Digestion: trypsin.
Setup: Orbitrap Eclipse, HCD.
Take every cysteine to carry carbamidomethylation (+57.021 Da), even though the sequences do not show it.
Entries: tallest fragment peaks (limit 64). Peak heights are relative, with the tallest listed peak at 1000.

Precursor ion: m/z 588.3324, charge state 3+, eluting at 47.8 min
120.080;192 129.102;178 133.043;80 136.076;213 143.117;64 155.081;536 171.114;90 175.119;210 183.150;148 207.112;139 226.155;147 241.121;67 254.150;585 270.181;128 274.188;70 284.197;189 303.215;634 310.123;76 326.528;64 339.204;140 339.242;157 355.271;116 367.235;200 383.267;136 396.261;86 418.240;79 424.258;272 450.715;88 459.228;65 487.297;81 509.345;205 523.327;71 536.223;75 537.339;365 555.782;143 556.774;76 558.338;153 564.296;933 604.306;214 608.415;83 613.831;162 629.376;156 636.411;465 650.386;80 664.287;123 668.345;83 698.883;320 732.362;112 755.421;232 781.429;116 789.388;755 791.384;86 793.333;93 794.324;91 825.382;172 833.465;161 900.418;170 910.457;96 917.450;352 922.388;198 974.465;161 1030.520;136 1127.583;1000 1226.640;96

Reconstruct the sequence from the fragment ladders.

The precursor at m/z 588.3324, charge 3+, has a neutral mass of 1761.975 Da.

y fragments, read from the C-terminus, starting with one water and one proton (19.018):
y1 175.119: +156.101 = R
y2 303.215: +128.096 = K
y3 418.240: +115.025 = D
y? 604.306: +186.066 = a gap (could be W, or A + D, or E + G, in either order)
y? 732.362: +128.056 = Q
y? 789.388: +57.026 = G
y? 917.450: +128.062 = Q
y? 1030.520: +113.070 = L/I
y? 1127.583: +97.063 = P
y? 1226.640: +99.057 = V
Whole peptide (MH+) minus the last y ion: 536.34 = a gap, not read here

The b series is read from the N-terminus and starts from a proton (1.007):
b2 155.081: +154.074 = a gap (could be G + P, in either order)
b3 254.150: +99.069 = V
b4 367.235: +113.085 = L/I
b5 424.258: +57.023 = G
b6 537.339: +113.081 = L/I
b7 636.411: +99.072 = V

Result: [154.074 Da]VLGLVPLQGQ[186.066 Da]DKR, incomplete where a mass is shown. Any L could be I.

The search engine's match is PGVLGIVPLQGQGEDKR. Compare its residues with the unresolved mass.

154.074: PG, 154.074 by calculation
186.066: GE, 186.064 by calculation
Calculated mass 1761.974 Da; observed 1761.975 Da.

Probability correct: 0.99
Assigned peaks:
mz,ion
143.117,int. LG-28
155.081,b2
171.114,int. LG
175.119,y1
226.155,a3
254.150,b3
270.181,int. GVL
284.197,int. LGI
303.215,y2
339.204,int. PLQ
339.242,a4
367.235,b4
383.267,int. VLGI
396.261,a5
418.240,y3
424.258,b5
450.715,y8-17(2+)
459.228,y8(2+)
509.345,a6
537.339,b6
555.782,y10-17(2+)
564.296,y10(2+)
604.306,y5
608.415,a7
613.831,y11(2+)
636.411,b7
698.883,y13(2+)
732.362,y6
755.421,y14(2+)
789.388,y7
833.465,y16(2+)
900.418,y8-17
917.450,y8
1030.520,y9
1127.583,y10
1226.640,y11